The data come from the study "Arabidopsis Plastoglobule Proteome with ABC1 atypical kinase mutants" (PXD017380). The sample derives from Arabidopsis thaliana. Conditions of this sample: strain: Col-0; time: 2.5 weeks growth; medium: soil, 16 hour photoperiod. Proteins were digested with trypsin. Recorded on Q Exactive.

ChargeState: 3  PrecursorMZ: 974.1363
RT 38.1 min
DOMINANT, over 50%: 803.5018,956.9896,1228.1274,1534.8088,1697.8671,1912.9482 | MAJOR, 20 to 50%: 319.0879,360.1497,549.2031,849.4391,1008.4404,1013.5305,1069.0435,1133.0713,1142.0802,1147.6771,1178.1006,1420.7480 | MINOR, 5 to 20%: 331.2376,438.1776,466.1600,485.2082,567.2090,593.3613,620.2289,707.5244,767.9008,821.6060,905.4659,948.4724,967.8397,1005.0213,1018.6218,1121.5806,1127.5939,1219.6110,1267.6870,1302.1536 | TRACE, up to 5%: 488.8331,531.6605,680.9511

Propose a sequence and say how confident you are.
[Acetyl]-M[Oxidation]EFTAEQLSQYNGTDESKPIYVAIK
Confidence: 99%

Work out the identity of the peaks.
y3+ = 331.2376, a3+ = 438.1776, b3+ = 466.1600, b4-H2O+ = 549.2031, b4+ = 567.2090, y5+ = 593.3613, b5-H2O+ = 620.2289, y14++ = 767.9008, y7+ = 803.5018, y15++ = 849.4391, y17-NH3++ = 948.4724, y17++ = 956.9896, y18-NH3++ = 1005.0213, b8+ = 1008.4404, y18++ = 1013.5305, y9+ = 1018.6218, y19-NH3++ = 1069.0435, y20-H2O++ = 1133.0713, y20++ = 1142.0802, y10+ = 1147.6771, y22-NH3++ = 1219.6110, y22++ = 1228.1274, y13+ = 1420.7480, y14+ = 1534.8088, y15+ = 1697.8671, y17+ = 1912.9482